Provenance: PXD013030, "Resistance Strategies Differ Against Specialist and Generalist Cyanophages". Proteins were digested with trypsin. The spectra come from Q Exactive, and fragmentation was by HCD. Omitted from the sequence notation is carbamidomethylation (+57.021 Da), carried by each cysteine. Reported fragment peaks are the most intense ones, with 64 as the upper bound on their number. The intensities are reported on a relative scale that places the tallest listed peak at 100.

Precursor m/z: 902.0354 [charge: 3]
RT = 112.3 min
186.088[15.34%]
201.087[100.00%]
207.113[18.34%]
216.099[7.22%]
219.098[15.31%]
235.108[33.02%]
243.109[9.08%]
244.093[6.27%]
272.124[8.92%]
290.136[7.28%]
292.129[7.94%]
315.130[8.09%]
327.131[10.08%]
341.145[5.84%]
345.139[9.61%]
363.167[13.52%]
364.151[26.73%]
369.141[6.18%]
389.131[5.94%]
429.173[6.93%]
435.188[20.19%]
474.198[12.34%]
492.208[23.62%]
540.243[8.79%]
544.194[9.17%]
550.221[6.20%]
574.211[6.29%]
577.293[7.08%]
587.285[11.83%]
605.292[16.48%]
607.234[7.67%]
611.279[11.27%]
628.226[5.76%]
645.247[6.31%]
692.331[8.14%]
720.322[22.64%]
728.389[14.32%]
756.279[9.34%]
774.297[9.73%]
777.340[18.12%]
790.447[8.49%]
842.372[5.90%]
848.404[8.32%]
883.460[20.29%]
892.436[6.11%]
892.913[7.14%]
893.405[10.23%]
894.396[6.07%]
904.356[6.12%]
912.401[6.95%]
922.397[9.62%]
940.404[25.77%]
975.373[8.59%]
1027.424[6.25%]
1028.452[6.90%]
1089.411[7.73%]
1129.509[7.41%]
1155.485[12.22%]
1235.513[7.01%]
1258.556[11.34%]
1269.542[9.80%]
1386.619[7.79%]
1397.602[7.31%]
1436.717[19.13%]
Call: YAEAN[Deamidated]GLGYSQNQNSDQTDGDANAEA (prob. 98%)
Error: +1.4 ppm; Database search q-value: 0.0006; Neutral mass: 2703.084 Da
Annotation: 201.087 -> y2-18 | 235.108 -> b2 | 364.151 -> b3 | 940.404 -> b9 | 720.322 -> b7 | 435.188 -> b4 | 207.113 -> a2 | 777.340 -> b8 | 186.088 -> internal-AN | 219.098 -> y2 | 1155.485 -> b11 | 327.131 -> internal-DQT-18 | 1269.542 -> b12 | 922.397 -> b9-18 | 345.139 -> internal-DQT | 243.109 -> internal-QN | 272.124 -> y3-18 | 692.331 -> a7 | 315.130 -> internal-NAE | 1089.411 -> y11-17 | 607.234 -> b6 | 1397.602 -> b13 | 290.136 -> y3 | 216.099 -> internal-SQ | 244.093 -> internal-DQ | 1027.424 -> b10 | 550.221 -> b5 | 389.131 -> internal-TDGD